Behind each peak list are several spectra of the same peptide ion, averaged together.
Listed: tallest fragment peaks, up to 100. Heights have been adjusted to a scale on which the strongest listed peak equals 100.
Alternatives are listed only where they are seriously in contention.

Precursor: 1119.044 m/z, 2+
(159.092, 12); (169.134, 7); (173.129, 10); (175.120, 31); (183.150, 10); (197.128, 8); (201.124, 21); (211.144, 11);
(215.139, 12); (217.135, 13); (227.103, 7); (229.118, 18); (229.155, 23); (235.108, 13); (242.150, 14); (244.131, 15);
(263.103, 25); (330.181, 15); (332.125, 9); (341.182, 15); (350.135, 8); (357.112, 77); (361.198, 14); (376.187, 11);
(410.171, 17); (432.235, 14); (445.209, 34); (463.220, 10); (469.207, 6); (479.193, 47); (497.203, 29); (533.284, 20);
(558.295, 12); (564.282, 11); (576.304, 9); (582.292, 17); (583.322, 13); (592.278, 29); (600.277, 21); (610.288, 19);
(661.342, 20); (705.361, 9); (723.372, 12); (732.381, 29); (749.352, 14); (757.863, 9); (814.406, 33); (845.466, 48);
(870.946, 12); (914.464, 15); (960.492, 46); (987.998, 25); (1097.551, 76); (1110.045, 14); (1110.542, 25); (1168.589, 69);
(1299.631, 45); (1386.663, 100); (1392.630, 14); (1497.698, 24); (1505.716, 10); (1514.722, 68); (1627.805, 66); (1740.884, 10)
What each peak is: 175.120 [y1 +R]; 361.198 [y2 +W]; 432.235 [y3 +A]; 533.284 [y4 +T]; 661.342 [y5 +Q]; 732.381 [y6 +A]; 845.466 [y7 +L]; 960.492 [y8 +D]; 1097.551 [y9 +H]; 1168.589 [y10 +A]; 1299.631 [y11 +M]; 1386.663 [y12 +S]; 1514.722 [y13 +Q]; 757.863 [y13 2+]; 1627.805 [y14 +L]; 814.406 [y14 2+]; 1740.884 [y15 +I]; 870.946 [y15 2+]; 914.464 [y16 2+ +S]; 987.998 [y17 2+ +F]; 263.103 [b2 +FD]; 410.171 [b3 +F]; 497.203 [b4 +S]; 610.288 [b5 +I]; 723.372 [b6 +L]; 1392.630 [b12]; 1505.716 [b13 +L]; 1497.698 [y13-NH3]; 749.352 [y13-NH3 2+]; 479.193 [b4-H2O]; 592.278 [b5-H2O]; 705.361 [b6-H2O]; 235.108 [a2]; 469.207 [a4]; 582.292 [a5]; 1110.045 [precursor-H2O 2+]; 1110.542 [precursor-NH3 2+]; 173.129 [SI-CO internal]; 201.124 [SI internal]; 229.118 [DL internal]; 242.150 [LQ internal]; 332.125 [DFS-H2O internal]; 350.135 [DFS internal]; 463.220 [DFSI internal]; 159.092 [Imm-W]
Shortlist:
* FDFSILQSMAHDLAQTAWR, 99%
Mods: none | Formula: C101H149N27O29S | Explained intensity: 78% | Protein: Glucans biosynthesis protein D (mdoD, P40120) | Residues: 45-63

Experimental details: Source organism: Escherichia coli. Precursors were fragmented using HCD.